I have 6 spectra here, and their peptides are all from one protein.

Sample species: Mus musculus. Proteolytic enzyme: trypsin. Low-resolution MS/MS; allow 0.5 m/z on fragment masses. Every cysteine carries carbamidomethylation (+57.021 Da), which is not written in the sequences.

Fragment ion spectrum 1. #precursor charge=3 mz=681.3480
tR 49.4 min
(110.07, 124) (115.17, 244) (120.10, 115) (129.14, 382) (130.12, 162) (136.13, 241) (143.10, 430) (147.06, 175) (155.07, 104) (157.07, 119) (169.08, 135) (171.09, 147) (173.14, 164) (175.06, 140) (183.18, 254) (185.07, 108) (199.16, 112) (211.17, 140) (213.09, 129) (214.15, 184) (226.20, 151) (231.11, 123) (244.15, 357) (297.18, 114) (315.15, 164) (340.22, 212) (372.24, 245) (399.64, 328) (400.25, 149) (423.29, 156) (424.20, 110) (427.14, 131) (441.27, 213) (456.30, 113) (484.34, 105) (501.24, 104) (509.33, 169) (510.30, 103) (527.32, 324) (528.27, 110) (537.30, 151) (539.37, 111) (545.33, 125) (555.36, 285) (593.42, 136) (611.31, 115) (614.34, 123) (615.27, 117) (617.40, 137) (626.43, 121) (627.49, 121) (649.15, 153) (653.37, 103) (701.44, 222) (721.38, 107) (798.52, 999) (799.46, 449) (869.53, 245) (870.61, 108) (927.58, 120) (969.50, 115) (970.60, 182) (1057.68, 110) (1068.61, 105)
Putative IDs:
1. AAATETPIETSTAPSLEGAPK: 99%
Labelled peaks: 115.17 = a2; 129.14 = y1-H2O; 143.10 = b2; 147.06 = y1; 214.15 = b3; 226.20 = y2-H2O; 244.15 = y2; 297.18 = b4-H2O or y3-H2O; 315.15 = b4 or y3; 372.24 = y4; 399.64 = y8^2; 484.34 = b10-H2O^2 or y5-NH3; 501.24 = y5; 527.32 = b6-H2O; 528.27 = b6-H2O 13C; 545.33 = b6; 614.34 = y6; 701.44 = y7; 798.52 = y8; 799.46 = y8 13C; 869.53 = y9; 870.61 = y9 13C; 970.60 = y10; 1057.68 = y11

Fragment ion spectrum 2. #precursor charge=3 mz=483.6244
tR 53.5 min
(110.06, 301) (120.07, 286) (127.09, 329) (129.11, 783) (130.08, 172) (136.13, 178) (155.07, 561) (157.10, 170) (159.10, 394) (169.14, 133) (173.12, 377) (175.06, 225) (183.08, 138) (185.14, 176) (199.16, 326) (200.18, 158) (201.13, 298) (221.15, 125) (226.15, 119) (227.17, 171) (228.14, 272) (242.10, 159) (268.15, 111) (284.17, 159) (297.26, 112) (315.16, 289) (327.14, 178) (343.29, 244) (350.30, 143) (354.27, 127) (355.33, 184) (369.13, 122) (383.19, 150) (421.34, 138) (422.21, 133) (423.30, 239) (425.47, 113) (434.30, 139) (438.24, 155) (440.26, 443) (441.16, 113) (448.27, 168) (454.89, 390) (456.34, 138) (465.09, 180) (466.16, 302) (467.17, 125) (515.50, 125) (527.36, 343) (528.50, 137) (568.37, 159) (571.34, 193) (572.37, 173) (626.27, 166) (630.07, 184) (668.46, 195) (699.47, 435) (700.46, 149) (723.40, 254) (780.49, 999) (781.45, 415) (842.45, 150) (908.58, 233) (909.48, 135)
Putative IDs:
1. LSLNLKGPVSPPAR: 99%
Labelled peaks: 157.10 = y1-H2O; 173.12 = a2; 175.06 = y1; 201.13 = b2; 228.14 = y2-H2O; 343.29 = y3; 423.30 = y4-NH3; 440.26 = y4; 441.16 = y4 13C; 454.89 = y9^2; 527.36 = y5; 528.50 = y5 13C; 568.37 = y11^2; 626.27 = y6; 668.46 = y13^2; 723.40 = y7; 780.49 = y8; 781.45 = y8 13C; 908.58 = y9; 909.48 = y9 13C

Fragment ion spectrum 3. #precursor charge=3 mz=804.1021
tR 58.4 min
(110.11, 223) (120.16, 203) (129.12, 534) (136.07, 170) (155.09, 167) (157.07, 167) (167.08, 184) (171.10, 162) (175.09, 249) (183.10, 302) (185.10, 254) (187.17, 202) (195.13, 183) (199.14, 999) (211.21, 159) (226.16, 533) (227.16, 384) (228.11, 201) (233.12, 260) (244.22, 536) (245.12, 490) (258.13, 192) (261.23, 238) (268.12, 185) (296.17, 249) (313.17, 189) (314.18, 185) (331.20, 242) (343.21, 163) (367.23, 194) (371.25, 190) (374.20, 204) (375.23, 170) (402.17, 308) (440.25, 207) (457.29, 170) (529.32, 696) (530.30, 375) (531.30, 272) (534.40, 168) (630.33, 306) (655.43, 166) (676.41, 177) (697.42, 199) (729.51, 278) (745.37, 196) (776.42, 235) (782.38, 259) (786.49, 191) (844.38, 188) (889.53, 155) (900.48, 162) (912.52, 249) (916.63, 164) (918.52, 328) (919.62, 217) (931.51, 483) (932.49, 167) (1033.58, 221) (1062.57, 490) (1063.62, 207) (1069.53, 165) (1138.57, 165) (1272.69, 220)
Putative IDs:
1. LISAVQSPKVDPIMSDVTPTSPK: 99%
Labelled peaks: 129.12 = y1-H2O; 199.14 = a2; 226.16 = y2-H2O; 244.22 = y2; 296.17 = b3-H2O; 313.17 = y3-H2O; 331.20 = y3; 367.23 = b4-H2O; 529.32 = y5; 630.33 = y6; 729.51 = y7; 844.38 = y8; 931.51 = y9; 932.49 = y9 13C; 1062.57 = y10; 1063.62 = y10 13C; 1138.57 = b11; 1272.69 = y12

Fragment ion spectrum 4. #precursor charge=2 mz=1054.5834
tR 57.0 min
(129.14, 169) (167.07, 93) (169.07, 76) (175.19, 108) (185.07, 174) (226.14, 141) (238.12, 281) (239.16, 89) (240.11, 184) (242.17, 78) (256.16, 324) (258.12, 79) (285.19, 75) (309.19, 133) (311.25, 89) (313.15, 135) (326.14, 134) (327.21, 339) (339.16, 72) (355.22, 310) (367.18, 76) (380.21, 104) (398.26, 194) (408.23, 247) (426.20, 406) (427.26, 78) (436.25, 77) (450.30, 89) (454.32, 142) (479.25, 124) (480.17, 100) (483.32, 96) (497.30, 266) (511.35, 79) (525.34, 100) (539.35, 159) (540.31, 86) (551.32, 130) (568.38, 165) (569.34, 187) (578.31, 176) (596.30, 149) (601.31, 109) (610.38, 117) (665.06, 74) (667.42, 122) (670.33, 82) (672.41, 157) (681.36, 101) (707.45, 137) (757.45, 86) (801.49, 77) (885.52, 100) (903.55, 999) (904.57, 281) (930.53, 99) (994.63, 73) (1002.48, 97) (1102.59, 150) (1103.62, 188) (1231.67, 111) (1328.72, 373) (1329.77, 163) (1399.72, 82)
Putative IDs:
1. GLPSAVALAPQTVPVEKDTSK: 98%
Labelled peaks: 129.14 = y1-H2O; 240.11 = a3; 327.21 = a4; 355.22 = b4; 398.26 = a5; 408.23 = b5-H2O; 426.20 = b5; 427.26 = b5 13C; 450.30 = y4; 497.30 = a6; 525.34 = b6; 568.38 = a7; 578.31 = y5 or b7-H2O; 596.30 = b7; 665.06 = y12^2; 681.36 = a8; 707.45 = y6; 885.52 = y8-H2O; 903.55 = y8; 904.57 = y8 13C; 1002.48 = y9; 1103.62 = y10; 1231.67 = y11; 1328.72 = y12; 1329.77 = y12 13C; 1399.72 = y13

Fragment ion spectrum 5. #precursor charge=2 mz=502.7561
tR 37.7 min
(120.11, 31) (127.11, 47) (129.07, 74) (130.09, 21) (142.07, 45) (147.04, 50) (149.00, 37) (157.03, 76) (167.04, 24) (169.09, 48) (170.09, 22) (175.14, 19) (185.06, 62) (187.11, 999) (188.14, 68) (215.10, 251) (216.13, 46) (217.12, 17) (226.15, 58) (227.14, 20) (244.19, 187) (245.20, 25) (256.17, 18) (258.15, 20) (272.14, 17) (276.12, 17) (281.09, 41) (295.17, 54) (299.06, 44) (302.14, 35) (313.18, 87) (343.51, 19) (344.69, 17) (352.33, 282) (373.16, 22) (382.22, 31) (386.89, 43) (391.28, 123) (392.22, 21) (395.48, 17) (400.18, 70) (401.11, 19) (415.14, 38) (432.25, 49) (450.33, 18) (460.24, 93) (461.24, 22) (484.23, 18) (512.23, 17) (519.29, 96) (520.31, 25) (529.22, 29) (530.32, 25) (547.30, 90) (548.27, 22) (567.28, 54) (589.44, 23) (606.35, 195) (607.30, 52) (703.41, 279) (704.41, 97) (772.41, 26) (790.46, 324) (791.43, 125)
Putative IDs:
1. DVSPSQFPK: 99%
Labelled peaks: 120.11 = immonium F; 147.04 = y1; 187.11 = a2; 215.10 = b2; 226.15 = y2-H2O; 244.19 = y2; 302.14 = b3; 352.33 = y6^2; 391.28 = y3; 392.22 = y3 13C; 519.29 = y4; 520.31 = y4 13C; 606.35 = y5; 607.30 = y5 13C; 703.41 = y6; 704.41 = y6 13C; 772.41 = y7-H2O; 790.46 = y7; 791.43 = y7 13C

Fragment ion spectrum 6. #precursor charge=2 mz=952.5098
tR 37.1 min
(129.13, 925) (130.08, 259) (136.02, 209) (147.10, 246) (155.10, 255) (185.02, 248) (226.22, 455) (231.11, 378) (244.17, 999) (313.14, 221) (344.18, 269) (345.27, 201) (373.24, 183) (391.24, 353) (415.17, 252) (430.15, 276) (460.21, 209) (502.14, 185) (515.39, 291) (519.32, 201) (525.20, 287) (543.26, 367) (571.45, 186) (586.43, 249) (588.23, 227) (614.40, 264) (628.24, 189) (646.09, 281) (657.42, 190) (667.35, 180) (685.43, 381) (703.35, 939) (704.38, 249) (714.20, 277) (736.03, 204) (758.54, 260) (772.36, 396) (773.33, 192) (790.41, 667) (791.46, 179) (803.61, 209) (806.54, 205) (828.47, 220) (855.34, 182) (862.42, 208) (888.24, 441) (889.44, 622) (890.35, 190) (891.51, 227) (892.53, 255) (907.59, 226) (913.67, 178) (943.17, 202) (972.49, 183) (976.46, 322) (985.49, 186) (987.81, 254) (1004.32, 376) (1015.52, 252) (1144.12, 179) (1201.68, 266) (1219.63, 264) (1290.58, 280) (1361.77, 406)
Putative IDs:
1. KATEIAASKDVSPSQFPK: 99%
Labelled peaks: 129.13 = y1-H2O; 147.10 = y1; 226.22 = y2-H2O; 244.17 = y2; 373.24 = y3-H2O; 391.24 = y3; 430.15 = b4; 515.39 = a5; 519.32 = y4; 543.26 = b5; 586.43 = a6; 588.23 = y5-H2O; 614.40 = b6; 646.09 = y12^2; 657.42 = a7; 667.35 = b7-H2O; 685.43 = b7; 703.35 = y6; 704.38 = y6 13C; 772.36 = b8; 773.33 = b8 13C; 790.41 = y7; 791.46 = y7 13C; 889.44 = y8; 890.35 = y8 13C; 1004.32 = y9; 1015.52 = b10; 1201.68 = b12; 1219.63 = y11; 1290.58 = y12; 1361.77 = y13

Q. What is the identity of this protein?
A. Nascent polypeptide-associated complex subunit alpha, muscle-specific form (Naca, P70670).